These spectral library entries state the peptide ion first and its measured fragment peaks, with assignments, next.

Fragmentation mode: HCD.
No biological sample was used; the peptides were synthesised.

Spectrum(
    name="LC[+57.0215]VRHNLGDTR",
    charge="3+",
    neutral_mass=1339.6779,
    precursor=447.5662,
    mz=np.array([110.071, 129.102, 131.118, 136.076, 141.102, 147.113, 169.097, 173.091, 175.119, 204.134, 226.118, 246.126, 257.096, 274.122, 276.166, 297.155, 319.682, 333.678, 355.203, 368.190, 376.703, 390.700, 403.208, 404.226, 409.552, 409.874, 412.735, 417.868, 420.219, 420.900, 421.225, 430.199, 433.247, 436.214, 439.221, 441.229, 441.564, 441.891, 449.220, 471.291, 484.755, 525.774, 528.313, 529.293, 533.265, 534.288, 539.261, 561.300, 564.303, 565.299, 571.262, 599.351, 605.795, 614.304, 621.815, 624.346, 666.350, 667.335, 675.343, 710.384, 727.411, 780.390, 792.406, 952.440]),
    i=np.array([5, 14, 9, 5, 7, 6, 6, 4, 8, 9, 4, 5, 4, 9, 32, 4, 7, 7, 11, 8, 5, 26, 4, 6, 4, 8, 87, 11, 5, 4, 5, 4, 8, 7, 4, 4, 7, 23, 6, 4, 8, 8, 15, 4, 13, 72, 4, 11, 5, 5, 9, 25, 15, 100, 11, 5, 10, 3, 8, 8, 18, 5, 5, 6]),
    ann=["imm. H", "", "", "", "", "", "", "", "y1", "", "", "a2", "", "b2", "y2", "", "", "b5++", "", "", "", "b6++", "", "", "", "y10+++", "", "", "", "", "", "", "", "", "", "", "prec-H2O+++", "prec-NH3+++", "", "", "y8++", "y9-NH3++", "", "b4", "b9++", "y9++", "", "y5", "", "", "", "", "y10-NH3++", "y10++", "", "", "b5", "", "y6", "", "", "b6", "", ""]
)
Estimated confidence: very high, 99%

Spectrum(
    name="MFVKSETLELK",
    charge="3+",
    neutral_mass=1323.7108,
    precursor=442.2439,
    mz=np.array([120.081, 129.102, 130.065, 130.086, 132.081, 147.113, 187.144, 206.100, 215.139, 217.082, 219.149, 228.171, 242.186, 243.134, 247.144, 251.121, 260.197, 279.116, 300.119, 318.130, 332.729, 344.181, 345.180, 371.229, 389.239, 413.202, 426.243, 428.213, 431.209, 446.225, 447.231, 457.263, 462.271, 465.269, 465.762, 474.275, 502.324, 509.267, 514.802, 523.809, 541.299, 542.241, 559.310, 560.253, 576.272, 588.336, 597.343, 602.335, 603.371, 655.327, 670.341, 674.346, 688.351, 714.400, 732.415, 783.426, 787.426, 801.436, 805.439, 819.446, 929.533, 934.492, 947.541, 1046.614]),
    i=np.array([34, 100, 2, 14, 3, 26, 3, 20, 6, 2, 42, 9, 5, 5, 7, 50, 38, 9, 2, 5, 2, 6, 2, 12, 10, 5, 7, 2, 3, 2, 2, 2, 2, 5, 13, 39, 11, 2, 4, 12, 3, 5, 4, 7, 2, 3, 18, 2, 14, 2, 4, 2, 9, 2, 9, 3, 3, 11, 2, 62, 4, 3, 31, 2]),
    ann=["imm. F", "y1-H2O", "", "y1-NH3", "", "y1", "internal-TL-CO", "", "internal-TL", "internal-SE", "internal-FV-CO", "internal-VK", "y2-H2O", "internal-LE", "internal-FV", "a2", "y2", "b2", "internal-SET-H2O", "internal-SET", "", "internal-ETL", "internal-KSE", "y3-H2O", "y3", "", "", "", "", "internal-KSET", "", "internal-TLEL", "internal-FVKS", "y8-H2O++", "y8-NH3++", "y8++", "y4", "", "y9-H2O++", "y9++", "", "", "", "", "", "y10-H2O++", "y10++", "", "y5", "", "", "", "", "y6-H2O", "y6", "", "", "y7-H2O", "", "y7", "y8-H2O", "", "y8", "y9"]
)
Estimated confidence: very high, 99%

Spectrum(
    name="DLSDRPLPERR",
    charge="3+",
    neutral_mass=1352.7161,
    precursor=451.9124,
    mz=np.array([112.087, 141.102, 166.114, 175.119, 183.113, 184.097, 189.087, 201.123, 217.082, 229.118, 270.648, 279.161, 308.523, 314.192, 331.219, 359.167, 375.876, 384.230, 407.567, 407.899, 413.570, 416.898, 431.575, 431.905, 432.264, 432.758, 440.233, 441.748, 445.909, 446.240, 453.767, 460.263, 462.280, 485.262, 511.281, 519.793, 524.288, 532.800, 533.294, 540.290, 541.305, 541.806, 545.790, 546.287, 554.306, 554.797, 557.315, 563.310, 569.306, 587.279, 590.313, 599.315, 611.342, 619.852, 649.842, 745.430, 750.429, 767.451, 769.417, 795.401, 797.413, 909.479, 951.500, 1023.510]),
    i=np.array([4, 4, 21, 26, 5, 3, 4, 100, 3, 11, 3, 11, 36, 2, 5, 7, 6, 14, 4, 5, 73, 6, 3, 5, 3, 3, 4, 6, 10, 16, 19, 3, 13, 15, 9, 5, 3, 3, 17, 9, 6, 13, 4, 5, 14, 84, 12, 51, 5, 8, 4, 13, 5, 3, 4, 3, 4, 3, 3, 3, 4, 5, 4, 4]),
    ann=["imm. R-NH3", "", "y2++", "y1", "", "", "", "a2", "", "b2", "y4-NH3++", "y4++", "", "y2-NH3", "y2", "internal-SDR", "y9+++", "y6++", "", "", "y10+++", "", "", "", "", "", "", "", "prec-H2O+++", "prec-NH3+++", "y7-NH3++", "y3", "y7++", "", "y8-NH3++", "y8++", "", "", "", "y4-NH3", "", "", "", "", "y9-H2O++", "y9-NH3++", "y4", "y9++", "", "b5", "b10++", "", "y10-NH3++", "y10++", "", "", "y6-NH3", "y6", "a7", "", "b7", "", "", "b9"]
)
Estimated confidence: very high, 99%

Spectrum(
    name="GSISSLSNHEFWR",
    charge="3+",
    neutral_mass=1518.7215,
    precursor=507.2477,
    mz=np.array([110.071, 117.066, 120.081, 127.050, 129.102, 136.076, 145.061, 147.077, 155.118, 157.061, 158.092, 159.092, 173.129, 175.072, 175.119, 183.112, 183.150, 201.123, 212.139, 240.134, 267.109, 270.145, 288.157, 344.173, 357.176, 361.198, 387.688, 418.677, 427.684, 436.196, 444.709, 468.186, 469.924, 470.708, 479.712, 488.226, 536.255, 544.767, 579.278, 579.774, 588.283, 598.306, 607.327, 613.788, 614.284, 619.294, 622.790, 623.288, 631.800, 637.309, 648.351, 655.854, 723.392, 740.421, 755.331, 757.357, 774.368, 795.422, 854.367, 871.392, 888.411, 958.418, 975.443, 1088.530]),
    i=np.array([26, 17, 49, 7, 15, 7, 17, 13, 7, 7, 7, 22, 80, 19, 46, 8, 7, 34, 14, 24, 9, 38, 12, 10, 7, 22, 41, 8, 16, 11, 14, 11, 7, 8, 27, 45, 11, 26, 9, 16, 26, 7, 14, 7, 10, 8, 10, 17, 46, 81, 7, 39, 8, 8, 7, 8, 55, 7, 7, 7, 39, 19, 100, 14]),
    ann=["imm. H", "a2", "imm. F", "b2-H2O", "", "", "b2", "internal-SS-CO", "", "internal-SS-H2O", "y1-NH3", "imm. W", "internal-SI-CO", "internal-SS", "y1", "internal-SI-H2O", "", "internal-SI", "", "b3-H2O", "internal-HE", "internal-SIS-H2O", "internal-SIS", "y2-NH3", "", "y2", "y5++", "", "", "y6-NH3++", "y6++", "internal-SNHE", "", "", "y7-NH3++", "y7++", "y8-NH3++", "y8++", "y9-H2O++", "y9-NH3++", "y9++", "", "", "", "", "y4-H2O", "y10-H2O++", "y10-NH3++", "y10++", "y4", "", "", "", "", "", "", "y5", "", "", "y6-NH3", "y6", "y7-NH3", "y7", "y8"]
)
Estimated confidence: very high, 99%

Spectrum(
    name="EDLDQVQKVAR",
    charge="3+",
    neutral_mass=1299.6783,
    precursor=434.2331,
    mz=np.array([110.071, 120.081, 129.065, 129.102, 130.085, 133.061, 136.076, 147.113, 166.060, 175.119, 181.061, 183.112, 199.071, 200.139, 201.123, 217.081, 226.081, 227.066, 228.134, 228.650, 229.117, 237.163, 239.149, 240.134, 244.093, 245.075, 246.156, 251.150, 272.069, 284.170, 292.189, 292.680, 294.144, 340.148, 343.160, 345.224, 348.197, 350.727, 357.176, 391.157, 397.241, 397.730, 405.751, 406.244, 414.755, 454.749, 455.176, 463.267, 463.758, 472.269, 473.324, 498.305, 528.813, 566.300, 567.295, 584.355, 586.327, 597.370, 601.378, 624.382, 681.404, 700.447, 828.506, 943.535]),
    i=np.array([14, 11, 6, 83, 6, 14, 10, 9, 6, 28, 30, 10, 23, 8, 27, 7, 7, 21, 9, 7, 13, 8, 6, 12, 47, 6, 35, 13, 10, 6, 12, 19, 10, 7, 9, 49, 6, 16, 10, 8, 6, 7, 36, 70, 21, 9, 7, 10, 20, 100, 47, 12, 24, 6, 13, 13, 7, 6, 80, 7, 11, 51, 6, 11]),
    ann=["", "", "", "", "", "", "", "", "", "y1", "", "", "", "internal-QV-CO", "internal-DL-CO", "a2", "", "b2-H2O", "internal-QV", "y4-NH3++", "internal-DL", "y4++", "", "", "internal-DQ", "b2", "y2", "", "", "", "", "y5-NH3++", "", "b3-H2O", "internal-DQV", "y3", "", "y6++", "internal-LDQ", "", "", "", "", "y7-NH3++", "y7++", "", "b4-H2O", "y8-H2O++", "y8-NH3++", "y8++", "y4", "", "y9++", "", "", "y5-NH3", "y10++", "", "y5", "", "", "y6", "y7", "y8"]
)
Estimated confidence: very high, 99%